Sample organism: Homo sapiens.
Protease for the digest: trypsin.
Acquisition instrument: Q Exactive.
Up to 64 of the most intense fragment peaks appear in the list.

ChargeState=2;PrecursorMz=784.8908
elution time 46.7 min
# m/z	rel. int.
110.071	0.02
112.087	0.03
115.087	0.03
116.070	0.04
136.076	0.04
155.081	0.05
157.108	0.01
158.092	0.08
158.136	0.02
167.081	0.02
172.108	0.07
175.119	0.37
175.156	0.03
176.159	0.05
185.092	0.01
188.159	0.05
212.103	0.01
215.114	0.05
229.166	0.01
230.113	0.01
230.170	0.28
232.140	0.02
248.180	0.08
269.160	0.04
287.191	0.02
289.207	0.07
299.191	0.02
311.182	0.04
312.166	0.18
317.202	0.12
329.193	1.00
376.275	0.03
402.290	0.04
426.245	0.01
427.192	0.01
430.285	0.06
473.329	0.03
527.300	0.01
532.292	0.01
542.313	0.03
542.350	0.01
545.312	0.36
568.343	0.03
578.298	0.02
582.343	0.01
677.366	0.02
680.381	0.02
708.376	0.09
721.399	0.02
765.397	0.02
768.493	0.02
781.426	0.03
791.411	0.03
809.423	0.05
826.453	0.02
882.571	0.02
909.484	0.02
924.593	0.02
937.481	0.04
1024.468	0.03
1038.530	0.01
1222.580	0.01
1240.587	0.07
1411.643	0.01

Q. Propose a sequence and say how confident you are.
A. {"[TMT6plex]-SLDYTQTSDPGR": "firm, 99%"}

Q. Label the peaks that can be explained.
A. immonium R-17 (112.087), immonium Y (136.076), internal PG (155.081), y1-18 (157.108), y1-17 (158.092), y1 (175.119), internal TQ-18 (212.103), y2-17 (215.114), internal TQ (230.113), cleaved tag (230.170), y2 (232.140), a1 (289.207), y3-18 (311.182), y3-17 (312.166), b1 (317.202), y3 (329.193), a2 (402.290), y4-17 (427.192), b2 (430.285), b3-18 (527.300), b3 (545.312), a4 (680.381), b4 (708.376), a5 (781.426), b5-18 (791.411), b5 (809.423), a6 (909.484), b6 (937.481), y9 (1024.468), b7 (1038.530), b9-18 (1222.580), b9 (1240.587)